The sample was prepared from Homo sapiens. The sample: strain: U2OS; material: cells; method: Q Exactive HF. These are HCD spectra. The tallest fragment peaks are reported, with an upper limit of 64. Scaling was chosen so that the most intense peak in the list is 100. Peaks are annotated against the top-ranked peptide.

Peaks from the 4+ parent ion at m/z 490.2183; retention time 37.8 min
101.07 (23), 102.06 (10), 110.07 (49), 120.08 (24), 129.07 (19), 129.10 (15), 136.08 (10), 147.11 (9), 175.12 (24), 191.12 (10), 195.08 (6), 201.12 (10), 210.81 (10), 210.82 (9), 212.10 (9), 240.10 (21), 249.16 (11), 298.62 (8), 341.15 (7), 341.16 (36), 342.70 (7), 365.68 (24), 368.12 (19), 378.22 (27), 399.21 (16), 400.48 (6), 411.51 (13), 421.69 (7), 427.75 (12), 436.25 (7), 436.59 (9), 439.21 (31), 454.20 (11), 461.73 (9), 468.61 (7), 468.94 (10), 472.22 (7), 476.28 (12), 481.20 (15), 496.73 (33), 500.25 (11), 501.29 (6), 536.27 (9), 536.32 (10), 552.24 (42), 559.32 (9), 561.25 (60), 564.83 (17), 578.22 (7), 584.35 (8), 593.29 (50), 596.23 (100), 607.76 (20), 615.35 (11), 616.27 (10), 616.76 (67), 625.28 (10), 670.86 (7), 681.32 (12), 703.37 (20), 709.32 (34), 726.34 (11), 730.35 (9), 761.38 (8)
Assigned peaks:
imm Q 101.07
imm E 102.06
imm H 110.07
imm F 120.08
y1 175.12
a2 201.12
b5^2+ 298.62
y6^2+ 365.68
internal-HDD 368.12
y3 399.21
y7^2+ 439.21
b4 481.20
y8^2+ 496.73
y4 536.27
y9-H2O^2+ 552.24
y9^2+ 561.25
b5-H2O 578.22
y5 593.29
b5 596.23
y10-H2O^2+ 616.27
y10-NH3^2+ 616.76
y10^2+ 625.28
a6 681.32
b6 709.32
y6 730.35
Candidate: DLHDDLQEDFHGHSHR (confidence 0.99)
Mods: none; Molecular formula: C82H116N28O29; Theoretical neutral mass: 1956.8463 Da; Backbone bonds with an ion: 11 of 15; Protein match: Zinc transporter SLC39A7 (SLC39A7, Q92504); Location: 33-48; Taxon: Homo sapiens; Precursor neutral mass: 1956.844 Da; Residues whose order the peaks leave open: D1-D4, S14-H15